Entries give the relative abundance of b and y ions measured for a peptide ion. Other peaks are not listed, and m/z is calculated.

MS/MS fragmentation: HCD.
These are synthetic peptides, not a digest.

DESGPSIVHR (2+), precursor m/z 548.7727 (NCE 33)
175.119;34 y1
245.077;69 b2
312.178;37 y2
332.109;7 b3
354.711;69 y6^2
383.222;37 y7^2
411.246;61 y3
426.738;29 y8^2
491.259;4 y9^2
524.330;28 y4
611.362;46 y5
686.299;3 b7
708.415;88 y6
765.437;84 y7
852.469;100 y8

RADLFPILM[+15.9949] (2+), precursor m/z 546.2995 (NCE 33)
166.053;96 y1
279.137;77 y2
343.172;16 b3
350.692;11 b6^2
456.257;16 b4
489.274;15 y4
603.325;100 b5
700.378;11 b6
813.462;94 b7
926.546;46 b8

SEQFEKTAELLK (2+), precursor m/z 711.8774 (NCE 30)
147.113;98 y1
217.082;60 b2
260.197;64 y2
345.140;77 b3
373.281;36 y3
492.209;28 b4
502.324;11 y4
525.741;13 b9^2
539.811;27 y9^2
573.361;21 y5
582.283;4 b10^2
603.840;84 y10^2
621.251;28 b5
668.361;25 y11^2
674.408;55 y6
749.346;10 b6
802.503;68 y7
850.394;11 b7
921.431;10 b8
931.546;84 y8
1050.474;66 b9
1078.614;100 y9
1163.558;59 b10
1206.673;25 y10
1276.642;23 b11

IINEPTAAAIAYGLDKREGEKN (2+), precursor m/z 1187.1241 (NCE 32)
227.175;31 b2
261.156;10 y2
341.218;50 b3
470.261;25 b4
732.363;7 y6
739.398;13 b7
810.436;14 b8
853.447;8 y16^2
860.458;90 y7
881.473;19 b9
952.497;100 y18^2
975.485;9 y8
1017.019;11 y19^2
1074.040;29 y20^2
1121.097;20 b21^2
1145.591;40 y10
1308.654;37 y11
1379.691;61 y12
1492.775;32 y13
1563.812;31 y14
1634.850;23 y15
1903.987;32 y18

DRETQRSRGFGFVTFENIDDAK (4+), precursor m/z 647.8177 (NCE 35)
147.113;80 y1
218.150;91 y2
333.177;28 y3
401.178;6 b3
448.204;22 y4
479.904;20 b12^3
512.927;17 b13^3
546.610;33 b14^3
561.288;13 y5
595.632;24 b15^3
638.647;89 b16^3
675.331;33 y6
676.661;78 b17^3
714.356;17 b18^3
719.353;20 b12^2
752.698;63 b19^3
768.887;11 b13^2
791.040;100 b20^3
804.373;28 y7
814.719;13 b21^3
951.442;20 y8
957.466;11 b16^2
1014.488;11 b17^2
1052.490;15 y9

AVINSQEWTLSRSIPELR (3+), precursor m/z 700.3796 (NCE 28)
171.113;29 b2
175.119;5 y1
284.197;8 b3
288.203;13 y2
398.240;3 b4
479.277;3 y8^2
485.272;3 b5
514.298;13 y4
535.819;3 y9^2
586.343;7 y10^2
679.383;15 y11^2
714.414;2 y6
743.904;21 y12^2
807.934;21 y13^2
851.450;56 y14^2
908.471;100 y15^2
965.013;70 y16^2

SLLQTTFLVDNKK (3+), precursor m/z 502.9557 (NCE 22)
201.123;26 b2
314.207;3 b3
504.278;2 y4
533.301;8 y9^2
597.330;21 y10^2
603.346;3 y5
653.872;100 y11^2
710.414;2 y12^2
716.430;1 y6
1065.594;2 y9

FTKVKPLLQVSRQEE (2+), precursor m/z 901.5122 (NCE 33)
148.060;3 y1
377.218;12 b3
476.287;37 b4
604.382;3 b5
648.295;3 y5
663.872;6 y11^2
747.363;4 y6
777.454;4 y13^2
827.978;3 y14^2
875.422;7 y7
988.506;6 y8
1101.590;4 y9
1198.643;100 y10
1326.738;28 y11
1425.806;10 y12

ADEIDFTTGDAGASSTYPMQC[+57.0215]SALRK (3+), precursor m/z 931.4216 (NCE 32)
147.113;14 y1
187.071;59 b2
316.114;65 b3
429.198;11 b4
545.778;19 y9^2
627.310;11 y10^2
691.293;11 b6
734.398;24 y6
764.866;16 y13^2
828.895;11 y15^2
862.456;19 y7
864.414;24 y16^2
950.438;24 y18^2
1000.962;27 y19^2
1051.486;22 y20^2
1090.550;100 y9
1125.020;16 y21^2
1182.533;27 y22^2
1253.613;35 y10
1354.661;14 y11
1441.693;16 y12
1528.725;19 y13
1656.783;11 y15

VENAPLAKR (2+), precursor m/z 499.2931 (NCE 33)
175.119;20 y1
229.118;40 b2
292.698;11 y5^2
303.214;6 y2
343.161;27 b3
374.251;7 y3
385.238;17 y7^2
414.198;8 b4
449.759;13 y8^2
584.388;100 y5
655.425;25 y6
769.468;72 y7
898.510;18 y8

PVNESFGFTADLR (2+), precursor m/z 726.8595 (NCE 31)
175.119;26 y1
197.128;47 b2
288.203;100 y2
311.171;41 b3
403.230;6 y3
440.214;24 b4
474.267;6 y4
527.246;12 b5
575.315;17 y5
674.314;3 b6
722.383;15 y6
779.405;67 y7
878.404;2 b8
926.473;46 y8
1013.505;64 y9
1142.548;24 y10
1165.516;4 b11
1256.591;82 y11
1355.659;15 y12

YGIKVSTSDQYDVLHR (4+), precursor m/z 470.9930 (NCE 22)
175.119;4 y1
213.135;3 y3^2
221.092;8 b2
262.669;6 y4^2
312.178;9 y2
320.182;3 y5^2
324.689;1 b6^2
334.176;1 b3
349.174;2 y8^3
375.213;2 b7^2
378.184;5 y9^3
401.714;10 y6^2
411.867;2 y10^3
425.262;20 y3
440.877;2 y11^3
465.743;9 y7^2
476.243;9 b9^2
516.599;10 y13^3
523.257;20 y8^2
524.330;9 y4
540.272;10 b10^2
554.293;21 y14^3
561.340;2 b5
566.773;34 y9^2
573.300;100 y15^3
617.297;9 y10^2
639.357;13 y5
648.372;6 b6
660.813;7 y11^2
679.317;13 b12^2
710.347;7 y12^2
749.419;6 b7
774.394;2 y13^2
802.421;5 y6
951.478;2 b9

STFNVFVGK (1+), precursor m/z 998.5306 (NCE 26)
204.134;10 y2
303.203;31 y3
450.198;36 b4
450.271;100 y4
549.267;69 b5
549.340;16 y5
663.382;15 y6
696.335;67 b6
795.404;50 b7
810.451;16 y7
852.425;17 b8